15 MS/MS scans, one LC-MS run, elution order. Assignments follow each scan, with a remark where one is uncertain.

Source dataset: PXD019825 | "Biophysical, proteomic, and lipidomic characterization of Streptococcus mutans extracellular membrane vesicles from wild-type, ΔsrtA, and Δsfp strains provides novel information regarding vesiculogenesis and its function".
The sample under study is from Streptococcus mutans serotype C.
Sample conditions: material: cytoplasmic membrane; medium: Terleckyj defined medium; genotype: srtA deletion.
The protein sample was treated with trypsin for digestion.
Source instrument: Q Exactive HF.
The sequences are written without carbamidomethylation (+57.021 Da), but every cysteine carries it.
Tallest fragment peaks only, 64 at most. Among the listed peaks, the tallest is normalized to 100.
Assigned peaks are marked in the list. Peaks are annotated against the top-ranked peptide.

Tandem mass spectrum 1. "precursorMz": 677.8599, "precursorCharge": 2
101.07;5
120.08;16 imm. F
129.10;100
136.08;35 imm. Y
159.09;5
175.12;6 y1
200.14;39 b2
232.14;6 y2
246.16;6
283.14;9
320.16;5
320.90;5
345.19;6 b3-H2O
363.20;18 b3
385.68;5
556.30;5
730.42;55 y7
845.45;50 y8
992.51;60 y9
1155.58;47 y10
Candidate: AKYFN[Deamidated]GTNILGR - near certain, 98%
Mods: deamidation on N5; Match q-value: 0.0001; Stretches of unproven order: A1-K2, G6-L10

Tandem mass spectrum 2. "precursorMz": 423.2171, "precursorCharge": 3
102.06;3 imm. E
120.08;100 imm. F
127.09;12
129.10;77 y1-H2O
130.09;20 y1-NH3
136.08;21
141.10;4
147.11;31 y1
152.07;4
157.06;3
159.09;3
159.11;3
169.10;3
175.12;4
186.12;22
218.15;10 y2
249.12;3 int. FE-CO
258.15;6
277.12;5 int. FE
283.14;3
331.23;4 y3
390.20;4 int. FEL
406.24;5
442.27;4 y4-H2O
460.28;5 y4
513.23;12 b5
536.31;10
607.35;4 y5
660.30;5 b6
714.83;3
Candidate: KPDDGFFELAK with an M+1 precursor - near certain, 99%
Mods: none; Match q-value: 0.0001; From protein: Single-stranded-DNA-specific exonuclease RecJ (recJ, A0AAX1K3K9); Stretches of unproven order: K1-G5

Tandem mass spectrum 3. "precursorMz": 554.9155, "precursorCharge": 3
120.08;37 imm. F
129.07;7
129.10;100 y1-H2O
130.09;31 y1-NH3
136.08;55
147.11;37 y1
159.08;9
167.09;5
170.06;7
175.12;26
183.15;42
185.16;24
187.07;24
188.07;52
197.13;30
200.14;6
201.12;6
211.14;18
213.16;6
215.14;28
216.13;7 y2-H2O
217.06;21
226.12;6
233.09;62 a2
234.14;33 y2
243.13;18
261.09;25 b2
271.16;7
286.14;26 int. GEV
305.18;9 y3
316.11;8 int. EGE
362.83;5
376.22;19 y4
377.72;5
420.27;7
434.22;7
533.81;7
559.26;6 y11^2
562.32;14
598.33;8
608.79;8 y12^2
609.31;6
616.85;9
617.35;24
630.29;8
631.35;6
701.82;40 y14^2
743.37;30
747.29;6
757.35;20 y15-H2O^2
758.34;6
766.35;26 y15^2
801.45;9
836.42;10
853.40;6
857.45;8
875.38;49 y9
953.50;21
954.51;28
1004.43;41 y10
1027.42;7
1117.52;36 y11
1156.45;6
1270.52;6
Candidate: MEGEVLEGGSFEAASK plus a sodium ion in place of a proton (+21.982 Da), site not determined - very likely, 90%
From protein: NADP-dependent glyceraldehyde-3-phosphate dehydrogenase (gapN, Q59931)

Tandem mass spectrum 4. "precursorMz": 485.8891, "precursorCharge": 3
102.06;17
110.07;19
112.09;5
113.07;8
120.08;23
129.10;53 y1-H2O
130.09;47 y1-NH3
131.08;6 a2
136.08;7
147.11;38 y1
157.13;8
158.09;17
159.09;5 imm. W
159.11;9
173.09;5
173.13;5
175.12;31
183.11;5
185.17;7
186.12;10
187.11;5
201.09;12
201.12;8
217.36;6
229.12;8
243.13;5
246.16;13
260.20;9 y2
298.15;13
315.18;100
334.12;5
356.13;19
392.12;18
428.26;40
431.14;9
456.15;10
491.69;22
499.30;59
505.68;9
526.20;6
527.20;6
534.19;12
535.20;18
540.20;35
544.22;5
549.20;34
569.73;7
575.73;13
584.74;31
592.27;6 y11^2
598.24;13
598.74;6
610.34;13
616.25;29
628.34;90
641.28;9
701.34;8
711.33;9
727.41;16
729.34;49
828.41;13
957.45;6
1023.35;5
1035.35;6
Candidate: GTNWGNDAGVSVLK and a calcium ion in place of two protons (+37.947 Da), position not fixed by the fragments - toss-up, 40% or none of these - toss-up, 60%

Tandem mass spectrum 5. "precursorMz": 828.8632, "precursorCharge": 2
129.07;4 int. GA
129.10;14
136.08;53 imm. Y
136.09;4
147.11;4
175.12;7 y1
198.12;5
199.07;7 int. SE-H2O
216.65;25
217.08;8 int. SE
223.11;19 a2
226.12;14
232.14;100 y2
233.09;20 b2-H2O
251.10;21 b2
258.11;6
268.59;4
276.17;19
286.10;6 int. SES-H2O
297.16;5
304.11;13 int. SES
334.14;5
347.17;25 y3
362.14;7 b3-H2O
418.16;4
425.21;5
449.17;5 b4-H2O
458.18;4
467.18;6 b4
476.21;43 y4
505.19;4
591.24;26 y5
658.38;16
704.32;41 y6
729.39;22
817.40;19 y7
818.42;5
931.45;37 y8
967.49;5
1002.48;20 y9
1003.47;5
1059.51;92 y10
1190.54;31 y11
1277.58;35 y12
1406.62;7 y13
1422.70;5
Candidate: YSESMGANILDEN[Deamidated]GR - near certain, 99%
Mods: deamidation on N13; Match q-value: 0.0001; From protein: Proline--tRNA ligase (proS, Q8DSJ9); Stretches of unproven order: Y1-S2

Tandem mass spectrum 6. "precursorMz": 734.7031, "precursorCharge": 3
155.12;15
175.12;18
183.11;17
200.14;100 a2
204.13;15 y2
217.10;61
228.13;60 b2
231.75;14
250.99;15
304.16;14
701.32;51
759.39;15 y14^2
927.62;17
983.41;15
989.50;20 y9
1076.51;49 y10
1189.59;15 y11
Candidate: NLAQEELNTLSGINEEN[Deamidated]KGK - toss-up, 40% or NLAQEELNTLSGIN[Deamidated]EENKGK - toss-up, 40% or none of these - long shot, 20%
The fragments leave the site open.

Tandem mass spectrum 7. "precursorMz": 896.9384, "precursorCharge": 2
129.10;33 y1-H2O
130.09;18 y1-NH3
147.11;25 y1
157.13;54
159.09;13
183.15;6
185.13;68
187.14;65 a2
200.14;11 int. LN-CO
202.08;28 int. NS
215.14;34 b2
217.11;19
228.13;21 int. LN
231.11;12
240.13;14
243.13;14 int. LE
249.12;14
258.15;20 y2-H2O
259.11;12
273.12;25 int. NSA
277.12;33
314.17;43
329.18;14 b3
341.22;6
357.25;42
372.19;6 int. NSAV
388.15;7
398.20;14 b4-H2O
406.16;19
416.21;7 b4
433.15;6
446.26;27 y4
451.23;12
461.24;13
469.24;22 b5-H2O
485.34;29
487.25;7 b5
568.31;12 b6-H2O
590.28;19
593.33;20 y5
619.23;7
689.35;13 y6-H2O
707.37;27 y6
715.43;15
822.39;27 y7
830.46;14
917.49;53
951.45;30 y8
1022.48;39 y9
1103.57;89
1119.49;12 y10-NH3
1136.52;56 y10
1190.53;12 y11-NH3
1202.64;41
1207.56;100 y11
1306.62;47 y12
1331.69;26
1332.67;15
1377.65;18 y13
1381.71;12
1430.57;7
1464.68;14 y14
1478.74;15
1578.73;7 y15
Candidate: TLNSAVANAEN[Deamidated]NFGLEK - very likely, 95%
Mods: deamidation on N11; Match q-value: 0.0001; From protein: Large ribosomal subunit protein uL22 (rplV, Q8DS19); Stretches of unproven order: T1-L2, G14-E16

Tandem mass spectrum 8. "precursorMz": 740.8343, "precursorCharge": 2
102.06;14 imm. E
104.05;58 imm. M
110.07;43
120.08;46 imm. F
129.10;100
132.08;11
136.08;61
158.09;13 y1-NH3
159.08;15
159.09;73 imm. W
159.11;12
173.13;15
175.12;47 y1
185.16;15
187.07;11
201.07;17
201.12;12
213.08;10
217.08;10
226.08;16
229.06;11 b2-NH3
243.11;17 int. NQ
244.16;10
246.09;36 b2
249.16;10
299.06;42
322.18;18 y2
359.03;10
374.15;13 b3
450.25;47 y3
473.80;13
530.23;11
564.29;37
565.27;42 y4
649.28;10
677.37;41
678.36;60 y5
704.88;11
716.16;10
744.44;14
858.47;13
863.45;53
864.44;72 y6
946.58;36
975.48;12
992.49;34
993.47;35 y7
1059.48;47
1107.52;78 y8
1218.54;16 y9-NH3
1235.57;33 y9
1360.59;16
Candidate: MNQNEWLN[Deamidated]QFR - likely, 70% or MNQN[Deamidated]EWLNQFR - long shot, 25%
The fragments leave the site open.
From protein: Uncharacterized protein (IGS65_000545, A0AAX1K3T2)

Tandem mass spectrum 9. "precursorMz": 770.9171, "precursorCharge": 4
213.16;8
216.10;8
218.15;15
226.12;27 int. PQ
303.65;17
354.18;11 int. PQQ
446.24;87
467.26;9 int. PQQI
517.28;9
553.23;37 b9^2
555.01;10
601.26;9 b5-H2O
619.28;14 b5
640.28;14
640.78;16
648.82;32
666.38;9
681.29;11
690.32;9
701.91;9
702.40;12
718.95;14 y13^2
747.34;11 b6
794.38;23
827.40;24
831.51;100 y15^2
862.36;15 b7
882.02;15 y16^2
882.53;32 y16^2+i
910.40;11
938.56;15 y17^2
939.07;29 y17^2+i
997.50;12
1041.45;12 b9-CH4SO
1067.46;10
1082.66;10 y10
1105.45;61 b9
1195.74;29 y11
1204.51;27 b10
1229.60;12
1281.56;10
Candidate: ERM[Oxidation]SVQDNEVLTPQQIINIRPVTAAIK with an M+1 precursor - very likely, 90%
Mods: oxidation on M3; From protein: DNA-directed RNA polymerase subunit beta (rpoB, Q8DS46); Stretches of unproven order: E1-V5, N8-E9, P13-Q14, Q15-I16, N18-K27

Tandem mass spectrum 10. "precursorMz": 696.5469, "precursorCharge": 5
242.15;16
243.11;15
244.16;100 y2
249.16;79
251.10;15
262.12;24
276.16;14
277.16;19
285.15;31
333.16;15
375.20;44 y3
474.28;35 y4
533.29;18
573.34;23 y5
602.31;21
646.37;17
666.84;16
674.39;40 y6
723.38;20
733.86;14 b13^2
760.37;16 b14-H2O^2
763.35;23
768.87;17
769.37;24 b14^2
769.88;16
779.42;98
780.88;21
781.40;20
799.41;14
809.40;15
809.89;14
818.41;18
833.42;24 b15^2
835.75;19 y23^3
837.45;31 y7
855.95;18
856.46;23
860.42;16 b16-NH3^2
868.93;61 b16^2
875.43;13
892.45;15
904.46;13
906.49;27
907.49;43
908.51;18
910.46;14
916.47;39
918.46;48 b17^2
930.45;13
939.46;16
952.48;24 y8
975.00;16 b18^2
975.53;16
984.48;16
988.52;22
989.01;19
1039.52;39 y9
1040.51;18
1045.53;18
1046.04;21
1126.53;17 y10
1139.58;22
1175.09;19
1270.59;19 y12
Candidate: TVQNSDTVKNHELAQAVIQMGSSSDYTVVMPK with an M+1 precursor - near certain, 98%
Mods: none; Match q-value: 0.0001; From protein: Maltose/maltodextrin ABC transporter, sugar-binding protein MalX (malX, Q8DT28); Stretches of unproven order: T1-K9, N10-L13, Q19-M20, G21-S22, P31-K32

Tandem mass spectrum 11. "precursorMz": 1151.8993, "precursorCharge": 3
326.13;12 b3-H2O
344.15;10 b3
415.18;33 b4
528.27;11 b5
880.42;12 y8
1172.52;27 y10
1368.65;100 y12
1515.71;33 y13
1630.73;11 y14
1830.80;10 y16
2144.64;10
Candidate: EVDAIIDGKDPVEIKEADFPVYENGFSQATR with an M+1 precursor - very likely, 90%
Mods: none; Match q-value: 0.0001; From protein: Transketolase (tkt, A0AAX1K0X2); Stretches of unproven order: E1-D3, I6-K15, E16-A17, P20-V21, Y22-E23, N24-R31

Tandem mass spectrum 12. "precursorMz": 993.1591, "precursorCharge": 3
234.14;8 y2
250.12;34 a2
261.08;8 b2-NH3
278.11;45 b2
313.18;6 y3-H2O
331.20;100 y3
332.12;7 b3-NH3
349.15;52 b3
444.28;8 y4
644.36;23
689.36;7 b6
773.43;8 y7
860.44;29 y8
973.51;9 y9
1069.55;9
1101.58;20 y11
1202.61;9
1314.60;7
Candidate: NYALNIN[Deamidated]GKTFFFDETGALSNNTLPSK - likely, 70% or NYALNINGKTFFFDETGALSNNTLPSK with an M+1 precursor - long shot, 20% or none of these - long shot, 10%
The 1 Da shift has two readings: isotope or deamidation.
From protein: Glucosyltransferase-SI (gtfC, P13470)

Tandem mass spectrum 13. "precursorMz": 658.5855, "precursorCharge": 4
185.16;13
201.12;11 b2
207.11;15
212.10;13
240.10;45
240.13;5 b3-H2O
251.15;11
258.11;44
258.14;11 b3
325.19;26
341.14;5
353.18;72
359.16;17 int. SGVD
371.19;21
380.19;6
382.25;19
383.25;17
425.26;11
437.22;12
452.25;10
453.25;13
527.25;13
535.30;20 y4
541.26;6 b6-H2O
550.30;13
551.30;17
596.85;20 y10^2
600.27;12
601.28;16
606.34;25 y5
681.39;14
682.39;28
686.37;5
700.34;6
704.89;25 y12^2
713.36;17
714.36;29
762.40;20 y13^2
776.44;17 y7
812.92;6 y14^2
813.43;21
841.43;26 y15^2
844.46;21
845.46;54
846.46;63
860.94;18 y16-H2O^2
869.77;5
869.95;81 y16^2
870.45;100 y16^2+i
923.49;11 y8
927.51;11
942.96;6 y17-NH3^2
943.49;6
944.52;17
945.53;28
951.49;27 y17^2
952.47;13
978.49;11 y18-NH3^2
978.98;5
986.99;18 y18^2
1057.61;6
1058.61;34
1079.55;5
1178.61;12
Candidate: ISGVDSVAYGGTDTDRIFGLANFVR with an M+1 precursor - near certain, 99%
Mods: none; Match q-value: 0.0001; From protein: Cell division protein FtsX (ftsX, A0AAX1K357); Stretches of unproven order: I1-S2, V4-V7, T14-D15, R16-I17, G19-L20, N22-R25

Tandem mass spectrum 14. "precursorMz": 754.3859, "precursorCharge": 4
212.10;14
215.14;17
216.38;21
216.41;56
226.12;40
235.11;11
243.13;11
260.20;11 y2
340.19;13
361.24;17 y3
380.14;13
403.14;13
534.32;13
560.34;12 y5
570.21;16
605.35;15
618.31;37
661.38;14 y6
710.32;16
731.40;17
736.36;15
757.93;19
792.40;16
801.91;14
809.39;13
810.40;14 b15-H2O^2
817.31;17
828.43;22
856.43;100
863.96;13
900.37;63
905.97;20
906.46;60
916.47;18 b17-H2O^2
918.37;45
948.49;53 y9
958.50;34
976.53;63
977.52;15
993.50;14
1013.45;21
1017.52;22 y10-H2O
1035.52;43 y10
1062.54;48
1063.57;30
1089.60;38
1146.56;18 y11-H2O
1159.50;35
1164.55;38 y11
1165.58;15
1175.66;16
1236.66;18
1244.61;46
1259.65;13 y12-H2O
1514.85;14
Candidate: QKGVDFLAQGTLYTDVIESGTETAQTIK with an M+1 precursor - toss-up, 45% or QKGVDFLAQ[Deamidated]GTLYTDVIESGTETAQTIK - long shot, 20% or Q[Deamidated]KGVDFLAQGTLYTDVIESGTETAQTIK - long shot, 15% or none of these - long shot, 20%

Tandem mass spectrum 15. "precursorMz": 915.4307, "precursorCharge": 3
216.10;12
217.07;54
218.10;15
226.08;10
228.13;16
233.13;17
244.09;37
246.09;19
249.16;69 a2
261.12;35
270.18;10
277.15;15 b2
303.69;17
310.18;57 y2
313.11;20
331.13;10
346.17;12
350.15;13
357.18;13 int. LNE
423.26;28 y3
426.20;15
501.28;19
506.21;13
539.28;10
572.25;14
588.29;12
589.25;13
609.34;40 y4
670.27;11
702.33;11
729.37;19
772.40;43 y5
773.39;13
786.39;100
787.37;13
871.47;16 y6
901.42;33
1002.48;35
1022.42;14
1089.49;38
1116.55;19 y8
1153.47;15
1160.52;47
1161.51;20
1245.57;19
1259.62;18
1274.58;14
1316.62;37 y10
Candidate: YLNESLPYMNTTAENMVYWIYK with an M+1 precursor - very likely, 85% or YLNESLPYMN[Deamidated]TTAENMVYWIYK - long shot, 5%
The 1 Da shift has two readings: isotope or deamidation.
Mods: none; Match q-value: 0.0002; From protein: 6-carboxy-5,6,7,8-tetrahydropterin synthase (queD, A0AAX1K453); Stretches of unproven order: Y1-L2, N3-T12, A13-E14, N15-M16, Y21-K22